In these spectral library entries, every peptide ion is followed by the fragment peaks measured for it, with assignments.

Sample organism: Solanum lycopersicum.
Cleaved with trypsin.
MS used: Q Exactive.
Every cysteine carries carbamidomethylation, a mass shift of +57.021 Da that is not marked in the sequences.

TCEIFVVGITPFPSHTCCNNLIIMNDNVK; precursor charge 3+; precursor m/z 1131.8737
119.082 20
120.081 11 immonium F
171.076 12
226.355 8
234.091 9 a2
245.129 9 int PF
262.086 53 b2
290.081 16 int CE
300.119 33
360.226 32 y3
371.230 5 int VGIT
391.129 100 b3
403.165 25 int CEI
475.251 20 y4
476.219 11 a4
486.201 8 b4-H2O
490.194 5
504.213 41 b4
538.199 9
574.229 8
589.293 28 y5
606.262 8
623.289 8 a5
633.272 13 b5-H2O
637.265 9
649.306 7
651.282 23 b5
705.333 8
720.335 61 y6
732.335 15 b6-H2O
750.352 20 b6
833.418 54 y7
849.418 8 b7
906.442 10 b8
923.424 8 y15^2+
946.506 22 y8
1006.956 10 y17-NH3^2+
1007.471 8
1015.470 33 y17^2+
1015.966 53 y17^2+ iso1
1129.020 12 y19-NH3^2+
1137.525 39 y19^2+
1179.533 9 y20-NH3^2+
1180.054 12
1188.052 29 y20^2+
1197.510 8
1245.098 10
1264.600 9 y22-NH3^2+
1273.114 31 y22^2+
1273.608 54 y22^2+ iso1
1314.126 11 y23-NH3^2+
1322.658 22
1323.142 41
1372.682 18
1441.626 10
1446.215 23
1555.707 8
1607.731 8 y13
1708.780 8 y14
1709.779 10 y14 iso1
1713.783 8
1826.864 7
1845.819 7 y15
2029.927 15 y17
Chance of being right: 0.99

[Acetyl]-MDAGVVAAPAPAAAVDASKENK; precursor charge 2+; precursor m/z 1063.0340
144.997 2
169.097 2 int AP
289.083 5 b2
360.122 22 b3
417.144 100 b4
488.216 4 a5
516.212 83 b5
600.819 15 y12^2+
605.322 3 y5
615.282 39 b6
676.359 8 y6
677.373 3
684.862 7 y14^2+
686.323 15 b7
791.393 4 y7
890.450 3 y8
961.508 3 y9
1182.591 3 y12-H2O
1200.619 22 y12
1351.701 4 y14-NH3
1368.714 89 y14
1439.753 24 y15
1510.786 27 y16
1609.841 11 y17
Chance of being right: 0.99

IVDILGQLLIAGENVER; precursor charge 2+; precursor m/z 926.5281
110.071 3
120.081 13
129.102 12
130.086 3
136.076 5
143.117 3
147.102 3
147.113 4
173.130 3
175.119 23 y1
185.165 19 a2
199.181 11 int IL-CO
201.124 14 int DI-CO
205.096 3
213.160 17 b2
226.120 3
226.797 5
227.175 13 int IL
229.118 10 int DI
242.149 3 int QL
276.135 3
281.224 3
299.172 11 int LGQ
310.177 3 b3-H2O
328.187 86 b3
342.203 14 int DIL
396.251 3
412.255 4 int ILGQ
413.275 19 a4
441.270 32 b4
455.288 3
509.334 3
517.277 4 y4
525.339 4
554.355 4 b5
626.351 4
640.366 4
703.339 43 y6
739.436 5 b7
753.451 3
774.374 52 y7
852.523 13 b8
887.456 52 y8
1000.543 57 y9
1113.630 38 y10
1241.680 13 y11
1242.684 16 y11 iso1
1281.679 5 y12-NH3
1298.708 100 y12
1411.798 30 y13
1639.900 10 y15
Chance of being right: 0.99

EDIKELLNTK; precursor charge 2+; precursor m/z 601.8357
110.072 4
120.081 6
129.102 100 y1-H2O
130.087 14 y1-NH3
136.075 11
143.118 17
147.113 31 y1
157.134 17
171.113 9
175.119 8
185.129 14
199.072 4
199.181 64
201.124 7
204.135 13
217.082 3 a2
227.066 11 b2-H2O
227.175 52
230.151 7 y2-H2O
242.187 9
243.134 3
245.077 25 b2
248.160 16 y2
258.145 6
260.197 12
288.179 3
298.214 24
300.157 3
312.154 3
317.219 10
329.092 3
342.148 6
345.178 7 y3-NH3
360.135 4
362.203 16 y3
388.259 11
400.130 6
414.746 4 y7-NH3^2+
423.260 17 y7^2+
459.297 6
471.167 7
475.286 14 y4
479.801 18 y8^2+
484.316 3 int IKEL
489.177 7
516.328 15
581.329 3
588.374 18 y5
592.829 28 prec-H2O^2+
597.291 12 b5-H2O
615.293 5 b5
676.345 25
699.406 10 y6-H2O
700.396 4 y6-NH3
710.374 10 b6-H2O
717.415 45 y6
728.386 7 b6
805.386 34
845.511 32 y7
888.517 3
904.457 18
958.599 4 y8
975.494 32
1017.552 8
Chance of being right: 0.99